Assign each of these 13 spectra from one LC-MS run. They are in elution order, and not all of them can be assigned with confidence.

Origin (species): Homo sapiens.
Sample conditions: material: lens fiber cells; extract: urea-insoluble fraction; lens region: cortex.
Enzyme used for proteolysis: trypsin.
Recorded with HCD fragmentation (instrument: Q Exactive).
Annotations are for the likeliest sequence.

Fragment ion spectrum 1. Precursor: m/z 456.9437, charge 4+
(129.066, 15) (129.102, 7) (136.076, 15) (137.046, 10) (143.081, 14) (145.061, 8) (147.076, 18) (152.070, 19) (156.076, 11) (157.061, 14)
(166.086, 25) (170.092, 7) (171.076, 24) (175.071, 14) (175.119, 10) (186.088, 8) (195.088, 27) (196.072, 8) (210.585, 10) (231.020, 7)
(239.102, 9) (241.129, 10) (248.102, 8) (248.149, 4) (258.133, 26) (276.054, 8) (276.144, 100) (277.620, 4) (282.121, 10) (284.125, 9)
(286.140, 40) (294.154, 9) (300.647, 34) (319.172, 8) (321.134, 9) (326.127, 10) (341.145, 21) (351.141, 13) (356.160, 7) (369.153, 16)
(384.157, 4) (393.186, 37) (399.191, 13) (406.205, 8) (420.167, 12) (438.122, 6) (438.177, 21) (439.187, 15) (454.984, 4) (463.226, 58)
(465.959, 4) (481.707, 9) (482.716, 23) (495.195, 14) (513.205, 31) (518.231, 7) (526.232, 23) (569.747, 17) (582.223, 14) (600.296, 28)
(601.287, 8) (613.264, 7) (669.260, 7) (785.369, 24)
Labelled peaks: no assignments
Proposed peptides: none found

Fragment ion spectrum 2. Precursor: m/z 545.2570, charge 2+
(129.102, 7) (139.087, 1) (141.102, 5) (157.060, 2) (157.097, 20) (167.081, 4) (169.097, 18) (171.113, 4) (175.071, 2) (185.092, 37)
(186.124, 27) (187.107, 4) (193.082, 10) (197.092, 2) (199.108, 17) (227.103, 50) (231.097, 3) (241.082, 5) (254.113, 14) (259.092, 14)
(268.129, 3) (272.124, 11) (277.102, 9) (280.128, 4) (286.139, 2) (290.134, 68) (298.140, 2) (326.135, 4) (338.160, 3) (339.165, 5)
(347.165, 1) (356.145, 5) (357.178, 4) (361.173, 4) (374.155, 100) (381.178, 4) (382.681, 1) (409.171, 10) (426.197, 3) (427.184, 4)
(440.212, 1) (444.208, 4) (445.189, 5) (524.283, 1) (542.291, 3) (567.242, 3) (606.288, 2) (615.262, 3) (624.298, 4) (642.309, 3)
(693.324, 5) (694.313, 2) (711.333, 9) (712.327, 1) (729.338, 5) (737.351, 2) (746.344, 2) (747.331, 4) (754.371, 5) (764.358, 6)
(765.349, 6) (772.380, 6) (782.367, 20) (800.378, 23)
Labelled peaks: 193.082 is y2, 290.134 is y3, 361.173 is y4, 259.092 is b2, 444.208 is b3, 642.309 is b5, 729.338 is b6, 800.378 is b7, 175.071 is y2-H2O, 272.124 is y3-H2O, 241.082 is b2-H2O, 426.197 is b3-H2O, 427.184 is b3-NH3, 624.298 is b5-H2O, 711.333 is b6-H2O, 782.367 is b7-H2O, 440.212 is b8-H2O^2, 231.097 is a2, 772.380 is a7, 268.129 is internal PTS-H2O, 286.139 is internal PTS, 357.178 is internal PTSA
Proposed peptides:
1) EEK[Carbamidomethyl]PTSAPSS (confidence 75%)

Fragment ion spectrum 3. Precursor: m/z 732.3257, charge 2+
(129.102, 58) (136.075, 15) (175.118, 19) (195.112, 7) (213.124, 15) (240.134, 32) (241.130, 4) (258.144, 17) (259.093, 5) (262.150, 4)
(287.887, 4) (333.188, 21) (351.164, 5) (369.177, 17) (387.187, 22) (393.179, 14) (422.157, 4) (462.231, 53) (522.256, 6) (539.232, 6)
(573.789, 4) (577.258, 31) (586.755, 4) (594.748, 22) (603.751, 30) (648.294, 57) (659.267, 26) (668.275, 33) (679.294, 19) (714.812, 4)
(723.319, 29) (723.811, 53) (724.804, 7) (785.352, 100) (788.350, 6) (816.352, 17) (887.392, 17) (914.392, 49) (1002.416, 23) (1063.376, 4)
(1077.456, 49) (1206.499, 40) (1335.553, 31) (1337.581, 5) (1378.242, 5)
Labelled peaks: 175.118 is y1, 262.150 is y2, 333.188 is y3, 462.231 is y4, 577.258 is y5, 648.294 is y6, 785.352 is y7, 393.179 is y7^2, 914.392 is y8, 1077.456 is y9, 539.232 is y9^2, 1206.499 is y10, 603.751 is y10^2, 1335.553 is y11, 668.275 is y11^2, 258.144 is b2, 387.187 is b3, 679.294 is b5, 816.352 is b6, 887.392 is b7, 1002.416 is b8, 594.748 is y10-H2O^2, 659.267 is y11-H2O^2, 240.134 is b2-H2O, 369.177 is b3-H2O, 788.350 is a6, 723.319 is prec-H2O^2, 723.811 is prec-NH3^2, 259.093 is internal EQ[Deamidated], 422.157 is internal EQ[Deamidated]Y, 136.075 is imm. Y
Proposed peptides:
1) KEQ[Deamidated]YEHADEASR (confidence 99%)
Precursor error: +3.0 ppm; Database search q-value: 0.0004

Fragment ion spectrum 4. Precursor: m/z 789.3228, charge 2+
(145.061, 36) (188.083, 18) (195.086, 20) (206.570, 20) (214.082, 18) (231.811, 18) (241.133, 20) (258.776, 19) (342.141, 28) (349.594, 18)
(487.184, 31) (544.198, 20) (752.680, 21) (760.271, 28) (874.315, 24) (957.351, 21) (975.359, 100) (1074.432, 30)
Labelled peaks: 487.184 is y4, 544.198 is y5, 760.271 is y7, 874.315 is y8, 975.359 is y9, 1074.432 is y10, 145.061 is b2, 957.351 is y9-H2O, 214.082 is b3-H2O, 195.086 is internal GH
Proposed peptides:
1) GSSGSQVTNSEGHSED (confidence 90%)
Precursor error: +4.6 ppm; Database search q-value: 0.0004; Peptide ends: one end was not made by the enzyme

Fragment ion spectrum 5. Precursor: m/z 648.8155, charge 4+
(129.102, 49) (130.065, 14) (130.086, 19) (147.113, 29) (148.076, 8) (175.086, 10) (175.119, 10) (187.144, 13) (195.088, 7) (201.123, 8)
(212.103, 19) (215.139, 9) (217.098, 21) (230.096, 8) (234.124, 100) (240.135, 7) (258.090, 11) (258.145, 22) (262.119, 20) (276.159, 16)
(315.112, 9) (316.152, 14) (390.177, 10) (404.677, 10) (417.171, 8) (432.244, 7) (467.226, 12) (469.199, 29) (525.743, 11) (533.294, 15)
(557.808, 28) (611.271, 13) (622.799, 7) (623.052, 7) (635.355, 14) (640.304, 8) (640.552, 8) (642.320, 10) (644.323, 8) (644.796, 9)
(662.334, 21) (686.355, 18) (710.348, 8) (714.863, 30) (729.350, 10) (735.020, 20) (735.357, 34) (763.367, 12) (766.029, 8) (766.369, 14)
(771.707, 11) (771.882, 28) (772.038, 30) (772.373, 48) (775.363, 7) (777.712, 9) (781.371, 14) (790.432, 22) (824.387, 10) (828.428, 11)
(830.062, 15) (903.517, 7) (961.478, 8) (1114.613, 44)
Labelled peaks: 147.113 is y1, 276.159 is y2, 432.244 is y4, 533.294 is y5, 662.334 is y6, 790.432 is y7, 903.517 is y8, 1114.613 is y10, 557.808 is y10^2, 686.355 is y12^2, 714.863 is y13^2, 771.882 is y14^2, 828.428 is y15^2, 961.478 is y17^2, 735.020 is y20^3, 777.712 is y21^3, 262.119 is b2, 390.177 is b3, 404.677 is b7^2, 469.199 is b8^2, 525.743 is b9^2, 611.271 is b11^2, 129.102 is y1-H2O, 130.086 is y1-NH3, 258.145 is y2-H2O, 644.323 is y6-H2O, 763.367 is y14-NH3^2, 234.124 is a2, 195.088 is internal GH, 212.103 is internal PN, 230.096 is internal PC[Carbamidomethyl]-CO, 258.090 is internal PC[Carbamidomethyl], 315.112 is internal GPC[Carbamidomethyl], 467.226 is internal SHEL, 735.357 is y20^3 13C
Proposed peptides:
1) NFQGHSHELNGPC[Carbamidomethyl]PNLKETGVEK (confidence 99%)
Precursor error: +5.5 ppm; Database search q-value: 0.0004; Peptide ends: one end was not made by the enzyme

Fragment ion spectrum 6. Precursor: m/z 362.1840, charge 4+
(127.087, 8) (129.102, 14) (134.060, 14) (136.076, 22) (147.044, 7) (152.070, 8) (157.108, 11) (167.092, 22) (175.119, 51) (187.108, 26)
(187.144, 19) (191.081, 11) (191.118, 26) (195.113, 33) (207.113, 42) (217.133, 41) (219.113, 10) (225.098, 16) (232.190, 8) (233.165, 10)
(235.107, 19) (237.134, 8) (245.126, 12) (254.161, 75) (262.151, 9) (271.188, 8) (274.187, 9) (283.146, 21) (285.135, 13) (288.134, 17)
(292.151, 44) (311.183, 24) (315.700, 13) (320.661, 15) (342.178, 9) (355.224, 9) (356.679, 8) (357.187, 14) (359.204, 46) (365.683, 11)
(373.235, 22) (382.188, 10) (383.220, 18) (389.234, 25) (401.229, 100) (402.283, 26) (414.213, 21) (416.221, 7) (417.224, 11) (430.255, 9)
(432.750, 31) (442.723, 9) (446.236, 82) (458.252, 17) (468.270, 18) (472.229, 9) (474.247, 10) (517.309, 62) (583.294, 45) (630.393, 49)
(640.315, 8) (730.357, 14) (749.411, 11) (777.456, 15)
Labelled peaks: 175.119 is y1, 359.204 is y3, 446.236 is y4, 219.113 is b2, 157.108 is y1-H2O, 342.178 is y3-NH3, 191.118 is a2
Proposed peptides:
1) AFGPGLQGGSAGSP[Oxidation]AR (confidence 30%)

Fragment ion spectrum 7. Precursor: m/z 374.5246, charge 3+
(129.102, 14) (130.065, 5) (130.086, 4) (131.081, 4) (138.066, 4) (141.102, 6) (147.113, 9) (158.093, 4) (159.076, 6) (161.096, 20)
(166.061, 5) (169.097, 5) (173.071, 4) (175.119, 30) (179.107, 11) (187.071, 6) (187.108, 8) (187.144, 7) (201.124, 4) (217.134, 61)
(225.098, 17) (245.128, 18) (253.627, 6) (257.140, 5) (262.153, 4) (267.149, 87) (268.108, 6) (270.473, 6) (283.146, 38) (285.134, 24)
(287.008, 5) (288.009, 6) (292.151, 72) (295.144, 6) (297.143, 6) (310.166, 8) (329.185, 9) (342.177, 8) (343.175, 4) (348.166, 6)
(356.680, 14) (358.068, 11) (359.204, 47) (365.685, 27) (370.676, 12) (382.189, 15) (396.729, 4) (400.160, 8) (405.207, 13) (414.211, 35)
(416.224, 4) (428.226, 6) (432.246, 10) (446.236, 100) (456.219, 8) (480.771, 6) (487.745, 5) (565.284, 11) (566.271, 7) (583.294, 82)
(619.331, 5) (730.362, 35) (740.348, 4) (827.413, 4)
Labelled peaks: 175.119 is y1, 262.153 is y2, 359.204 is y3, 446.236 is y4, 583.294 is y5, 292.151 is y5^2, 730.362 is y6, 365.685 is y6^2, 827.413 is y7, 414.211 is y7^2, 487.745 is y8^2, 295.144 is b2, 158.093 is y1-NH3, 342.177 is y3-NH3, 428.226 is y4-H2O, 565.284 is y5-H2O, 566.271 is y5-NH3, 283.146 is y5-H2O^2, 356.680 is y6-H2O^2, 405.207 is y7-H2O^2, 267.149 is a2, 217.134 is internal FP-CO, 225.098 is internal HS, 245.128 is internal FP, 257.140 is internal FH-CO, 285.134 is internal FH, 382.189 is internal PFH
Proposed peptides:
1) FFPFHSPSR (confidence 99%)
Precursor error: +5.8 ppm; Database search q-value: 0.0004; Peptide ends: one end was not made by the enzyme

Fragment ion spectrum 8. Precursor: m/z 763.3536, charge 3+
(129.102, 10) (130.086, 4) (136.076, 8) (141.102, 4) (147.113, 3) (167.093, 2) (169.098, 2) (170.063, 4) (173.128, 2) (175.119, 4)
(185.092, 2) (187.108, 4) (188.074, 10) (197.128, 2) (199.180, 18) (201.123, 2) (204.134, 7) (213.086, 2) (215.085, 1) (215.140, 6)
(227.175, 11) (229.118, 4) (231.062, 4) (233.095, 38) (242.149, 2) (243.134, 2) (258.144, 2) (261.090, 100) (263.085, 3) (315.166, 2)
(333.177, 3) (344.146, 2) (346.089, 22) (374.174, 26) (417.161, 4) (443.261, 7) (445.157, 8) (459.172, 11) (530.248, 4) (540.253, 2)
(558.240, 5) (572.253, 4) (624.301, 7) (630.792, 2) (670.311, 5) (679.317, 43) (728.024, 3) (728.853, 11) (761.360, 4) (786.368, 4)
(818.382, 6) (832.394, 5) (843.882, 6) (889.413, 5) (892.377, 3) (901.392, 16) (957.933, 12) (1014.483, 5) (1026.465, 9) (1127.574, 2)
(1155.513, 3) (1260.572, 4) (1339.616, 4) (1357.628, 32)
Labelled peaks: no assignments
Proposed peptides: not identified

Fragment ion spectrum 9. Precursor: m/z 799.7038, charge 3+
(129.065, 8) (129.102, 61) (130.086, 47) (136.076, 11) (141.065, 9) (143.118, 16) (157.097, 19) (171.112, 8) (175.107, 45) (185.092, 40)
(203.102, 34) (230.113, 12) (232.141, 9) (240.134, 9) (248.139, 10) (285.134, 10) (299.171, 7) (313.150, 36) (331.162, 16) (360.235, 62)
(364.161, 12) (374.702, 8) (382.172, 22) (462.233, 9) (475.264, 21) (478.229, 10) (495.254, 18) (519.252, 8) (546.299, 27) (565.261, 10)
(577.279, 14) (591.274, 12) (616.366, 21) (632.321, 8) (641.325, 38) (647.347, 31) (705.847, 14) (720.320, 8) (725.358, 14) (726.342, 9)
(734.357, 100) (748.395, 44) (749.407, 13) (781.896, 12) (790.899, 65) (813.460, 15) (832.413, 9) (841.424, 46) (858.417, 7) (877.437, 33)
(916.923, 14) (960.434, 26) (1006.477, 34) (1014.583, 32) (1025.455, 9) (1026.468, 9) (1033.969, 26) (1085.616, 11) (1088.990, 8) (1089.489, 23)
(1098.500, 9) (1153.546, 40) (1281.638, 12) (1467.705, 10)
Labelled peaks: 360.235 is y3, 475.264 is y4, 546.299 is y5, 647.347 is y6, 748.395 is y7, 374.702 is y7^2, 877.437 is y8, 1006.477 is y9, 1153.546 is y10, 577.279 is y10^2, 1281.638 is y11, 641.325 is y11^2, 705.847 is y12^2, 1467.705 is y13, 734.357 is y13^2, 790.899 is y14^2, 841.424 is y15^2, 916.923 is y16^2, 960.434 is y17^2, 1033.969 is y18^2, 203.102 is b2, 331.162 is b3, 478.229 is b4, 565.261 is b5, 129.102 is y1-H2O, 130.086 is y1-NH3, 632.321 is y11-H2O^2, 725.358 is y13-H2O^2, 781.896 is y14-H2O^2, 832.413 is y15-H2O^2, 1025.455 is y18-NH3^2, 1088.990 is y19-H2O^2, 1089.489 is y19-NH3^2, 185.092 is b2-H2O, 313.150 is b3-H2O, 175.107 is a2, 143.118 is internal LG-CO, 171.112 is internal LG, 230.113 is internal TQ, 462.233 is internal GEKF
Proposed peptides:
1) TTQFSC[Trioxidation]TLGEKFEETTADGRK (confidence 90%)
Precursor error: +3.9 ppm

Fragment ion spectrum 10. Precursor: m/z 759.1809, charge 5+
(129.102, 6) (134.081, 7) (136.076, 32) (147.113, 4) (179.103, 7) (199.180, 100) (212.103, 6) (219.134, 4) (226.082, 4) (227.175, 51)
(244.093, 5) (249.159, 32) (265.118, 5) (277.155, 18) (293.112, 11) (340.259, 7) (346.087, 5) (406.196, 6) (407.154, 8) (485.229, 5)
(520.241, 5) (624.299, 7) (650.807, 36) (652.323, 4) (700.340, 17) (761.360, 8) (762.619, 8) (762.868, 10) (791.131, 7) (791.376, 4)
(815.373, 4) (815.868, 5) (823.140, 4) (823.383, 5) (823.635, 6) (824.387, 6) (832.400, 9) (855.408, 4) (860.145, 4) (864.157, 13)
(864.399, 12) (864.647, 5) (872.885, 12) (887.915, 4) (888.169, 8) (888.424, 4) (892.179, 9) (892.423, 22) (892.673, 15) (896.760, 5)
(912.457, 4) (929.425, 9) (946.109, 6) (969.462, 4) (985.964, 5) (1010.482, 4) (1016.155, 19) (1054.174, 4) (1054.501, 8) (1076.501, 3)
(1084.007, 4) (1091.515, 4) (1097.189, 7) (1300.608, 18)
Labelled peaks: 147.113 is y1, 624.299 is y5, 761.360 is y6, 832.400 is y7, 969.462 is y8, 485.229 is y8^2, 1300.608 is y11, 650.807 is y11^2, 700.340 is y12^2, 815.373 is y14^2, 872.885 is y15^2, 929.425 is y16^2, 985.964 is y17^2, 896.760 is y23^3, 1016.155 is y26^3, 1054.174 is y27^3, 1097.189 is y28^3, 227.175 is b2, 340.259 is b3, 129.102 is y1-H2O, 199.180 is a2, 212.103 is internal NP, 226.082 is internal EN-H2O, 244.093 is internal EN, 249.159 is internal LY-CO, 265.118 is internal YE-CO, 277.155 is internal LY, 293.112 is internal YE, 346.087 is internal DDD, 406.196 is internal LYE, 407.154 is internal YEN, 520.241 is internal LYEN, 136.076 is imm. Y, 815.868 is y14^2 13C, 1054.501 is y27^3 13C
Proposed peptides:
1) IILYENPNFTGK[Carbamyl]KMEIIDDDVPSFHAHGYQEK (confidence 45%)
2) IILYENPNFTGKK[Carbamyl]MEIIDDDVPSFHAHGYQEK (confidence 40%)
The fragments leave the site open.

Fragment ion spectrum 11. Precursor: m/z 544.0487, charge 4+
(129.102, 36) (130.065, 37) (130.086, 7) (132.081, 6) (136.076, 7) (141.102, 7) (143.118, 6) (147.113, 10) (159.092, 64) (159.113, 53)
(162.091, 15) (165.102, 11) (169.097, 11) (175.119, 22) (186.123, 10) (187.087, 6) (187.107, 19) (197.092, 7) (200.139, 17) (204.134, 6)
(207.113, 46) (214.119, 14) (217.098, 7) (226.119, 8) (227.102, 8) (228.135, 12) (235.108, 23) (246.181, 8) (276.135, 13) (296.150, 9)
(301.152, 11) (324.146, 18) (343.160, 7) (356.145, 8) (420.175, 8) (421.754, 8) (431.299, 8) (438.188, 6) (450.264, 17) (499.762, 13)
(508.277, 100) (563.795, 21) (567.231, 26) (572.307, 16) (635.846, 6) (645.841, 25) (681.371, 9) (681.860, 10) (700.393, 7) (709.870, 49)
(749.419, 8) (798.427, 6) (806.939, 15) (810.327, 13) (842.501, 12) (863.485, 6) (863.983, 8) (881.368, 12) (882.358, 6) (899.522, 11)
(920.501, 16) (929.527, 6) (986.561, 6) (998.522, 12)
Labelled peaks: 147.113 is y1, 246.181 is y2, 431.299 is y3, 899.522 is y7, 450.264 is y7^2, 986.561 is y8, 635.846 is y10^2, 749.419 is y12^2, 806.939 is y13^2, 863.485 is y14^2, 920.501 is y15^2, 235.108 is b2, 129.102 is y1-H2O, 130.086 is y1-NH3, 798.427 is y13-NH3^2, 217.098 is b2-H2O, 207.113 is a2, 863.983 is y14^2 13C
Proposed peptides:
1) FSVNLDVKHFSPEELK[Carbamidomethyl]VK (confidence 55%)
2) FSVNLDVKH[Carbamidomethyl]FSPEELKVK (confidence 10%)
The fragments leave the site open.

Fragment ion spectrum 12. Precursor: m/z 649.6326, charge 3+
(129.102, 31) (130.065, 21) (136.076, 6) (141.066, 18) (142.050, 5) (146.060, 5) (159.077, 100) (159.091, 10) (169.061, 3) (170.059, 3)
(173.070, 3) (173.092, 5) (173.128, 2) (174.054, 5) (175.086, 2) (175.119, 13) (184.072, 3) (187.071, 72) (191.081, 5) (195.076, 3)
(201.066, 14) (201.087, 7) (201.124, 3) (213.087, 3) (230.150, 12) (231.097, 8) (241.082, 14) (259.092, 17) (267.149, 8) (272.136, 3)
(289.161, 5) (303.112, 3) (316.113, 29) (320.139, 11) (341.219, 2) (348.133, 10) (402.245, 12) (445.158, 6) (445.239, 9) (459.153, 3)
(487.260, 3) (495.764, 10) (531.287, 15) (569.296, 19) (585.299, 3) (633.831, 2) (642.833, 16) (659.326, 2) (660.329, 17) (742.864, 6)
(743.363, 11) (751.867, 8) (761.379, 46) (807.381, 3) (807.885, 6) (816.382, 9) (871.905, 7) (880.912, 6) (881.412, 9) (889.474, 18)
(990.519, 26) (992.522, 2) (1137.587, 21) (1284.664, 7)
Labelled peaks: 175.119 is y1, 289.161 is y2, 402.245 is y3, 531.287 is y4, 660.329 is y5, 761.379 is y6, 889.474 is y7, 445.239 is y7^2, 990.519 is y8, 495.764 is y8^2, 1137.587 is y9, 569.296 is y9^2, 1284.664 is y10, 642.833 is y10^2, 751.867 is y11^2, 816.382 is y12^2, 880.912 is y13^2, 187.071 is b2, 316.113 is b3, 445.158 is b4, 272.136 is y2-NH3, 743.363 is y6-H2O, 633.831 is y10-H2O^2, 742.864 is y11-H2O^2, 807.381 is y12-H2O^2, 807.885 is y12-NH3^2, 871.905 is y13-H2O^2, 169.061 is b2-H2O, 159.077 is a2, 173.092 is internal AE-CO, 201.087 is internal AE, 213.087 is internal TE-H2O, 230.150 is internal TK, 231.097 is internal TE, 241.082 is internal EE-H2O, 259.092 is internal EE, 159.091 is imm. W, 881.412 is y13^2 13C
Proposed peptides:
1) DAEEW[Dioxidation]FFTKTEELNR (confidence 90%)
Precursor error: +3.4 ppm; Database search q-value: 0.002

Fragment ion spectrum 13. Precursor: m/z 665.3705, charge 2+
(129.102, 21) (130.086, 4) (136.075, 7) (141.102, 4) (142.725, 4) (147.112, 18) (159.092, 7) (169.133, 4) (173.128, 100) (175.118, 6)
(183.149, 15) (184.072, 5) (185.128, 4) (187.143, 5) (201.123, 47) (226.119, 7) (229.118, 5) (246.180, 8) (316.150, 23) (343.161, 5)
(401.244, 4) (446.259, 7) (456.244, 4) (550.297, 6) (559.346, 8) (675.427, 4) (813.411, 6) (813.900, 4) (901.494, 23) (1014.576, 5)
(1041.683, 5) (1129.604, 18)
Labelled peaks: 147.112 is y1, 246.180 is y2, 446.259 is y4, 559.346 is y5, 901.494 is y8, 1014.576 is y9, 1129.604 is y10, 201.123 is b2, 316.150 is b3, 129.102 is y1-H2O, 130.086 is y1-NH3, 173.128 is a2, 185.128 is internal IA, 229.118 is internal LD, 343.161 is internal LD[Carbamidomethyl]G, 456.244 is internal LD[Carbamidomethyl]GI
Proposed peptides:
1) SLDLD[Carbamidomethyl]GIIAEVK (confidence 70%)